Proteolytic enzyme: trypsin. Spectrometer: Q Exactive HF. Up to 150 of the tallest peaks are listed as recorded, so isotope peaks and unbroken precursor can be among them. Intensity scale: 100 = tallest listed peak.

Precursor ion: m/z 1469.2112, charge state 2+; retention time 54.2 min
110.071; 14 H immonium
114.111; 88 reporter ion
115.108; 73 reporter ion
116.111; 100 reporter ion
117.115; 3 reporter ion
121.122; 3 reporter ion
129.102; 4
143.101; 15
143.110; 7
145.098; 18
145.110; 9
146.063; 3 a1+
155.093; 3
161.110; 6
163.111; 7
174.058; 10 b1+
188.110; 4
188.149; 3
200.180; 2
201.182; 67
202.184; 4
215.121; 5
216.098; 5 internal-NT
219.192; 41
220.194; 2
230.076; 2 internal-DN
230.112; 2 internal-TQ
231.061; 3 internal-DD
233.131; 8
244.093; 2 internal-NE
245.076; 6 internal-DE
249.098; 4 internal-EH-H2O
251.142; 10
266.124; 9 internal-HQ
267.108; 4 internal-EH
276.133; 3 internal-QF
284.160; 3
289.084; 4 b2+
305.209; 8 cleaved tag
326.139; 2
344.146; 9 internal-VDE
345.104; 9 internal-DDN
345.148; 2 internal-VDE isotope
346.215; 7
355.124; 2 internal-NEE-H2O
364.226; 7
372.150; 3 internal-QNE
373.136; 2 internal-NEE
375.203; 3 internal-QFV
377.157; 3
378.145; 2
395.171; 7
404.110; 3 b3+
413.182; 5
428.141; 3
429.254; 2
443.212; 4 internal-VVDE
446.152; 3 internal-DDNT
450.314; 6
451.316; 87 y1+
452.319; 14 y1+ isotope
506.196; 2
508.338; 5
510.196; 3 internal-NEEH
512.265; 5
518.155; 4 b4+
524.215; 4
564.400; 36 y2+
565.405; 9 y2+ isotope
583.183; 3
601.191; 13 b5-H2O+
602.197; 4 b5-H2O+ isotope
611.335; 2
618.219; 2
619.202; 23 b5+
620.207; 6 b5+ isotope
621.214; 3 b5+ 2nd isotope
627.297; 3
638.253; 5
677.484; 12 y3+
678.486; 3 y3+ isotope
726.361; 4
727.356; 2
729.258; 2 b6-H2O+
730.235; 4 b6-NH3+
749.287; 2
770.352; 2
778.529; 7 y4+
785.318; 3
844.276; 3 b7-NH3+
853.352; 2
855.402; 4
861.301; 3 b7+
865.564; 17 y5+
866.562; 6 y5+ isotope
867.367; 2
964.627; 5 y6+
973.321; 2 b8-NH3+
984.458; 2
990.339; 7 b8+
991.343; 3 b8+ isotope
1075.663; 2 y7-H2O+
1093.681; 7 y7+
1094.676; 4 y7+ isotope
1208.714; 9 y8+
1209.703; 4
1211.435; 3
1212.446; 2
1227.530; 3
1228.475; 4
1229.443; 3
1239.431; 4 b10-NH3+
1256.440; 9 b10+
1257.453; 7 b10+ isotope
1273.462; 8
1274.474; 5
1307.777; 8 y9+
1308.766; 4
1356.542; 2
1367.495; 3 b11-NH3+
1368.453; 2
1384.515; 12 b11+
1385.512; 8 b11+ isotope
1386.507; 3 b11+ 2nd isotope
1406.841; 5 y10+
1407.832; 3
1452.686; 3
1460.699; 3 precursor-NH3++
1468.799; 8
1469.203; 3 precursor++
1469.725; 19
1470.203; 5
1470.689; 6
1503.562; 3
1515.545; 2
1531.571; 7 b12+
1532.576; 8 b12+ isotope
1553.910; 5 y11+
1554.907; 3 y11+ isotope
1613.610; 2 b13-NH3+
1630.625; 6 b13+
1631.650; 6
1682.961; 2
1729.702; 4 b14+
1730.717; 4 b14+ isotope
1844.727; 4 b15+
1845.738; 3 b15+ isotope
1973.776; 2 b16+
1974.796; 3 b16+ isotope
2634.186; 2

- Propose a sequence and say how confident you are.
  {"(ac)-MDDNTQNEEHQFVVDEVSTIIK(itraq8)": 0.99}

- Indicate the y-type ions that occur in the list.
  y1, y2, y3, y4, y5, y6, y7, y8, y9, y10 and y11.

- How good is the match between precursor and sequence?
  The calculated m/z equals 1469.2081; accordingly, the error equals +2.1 ppm.

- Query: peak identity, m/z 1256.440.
  m/z 1256.440 is b10+: the first 10 residues (MDDNTQNEEH), charge 1+.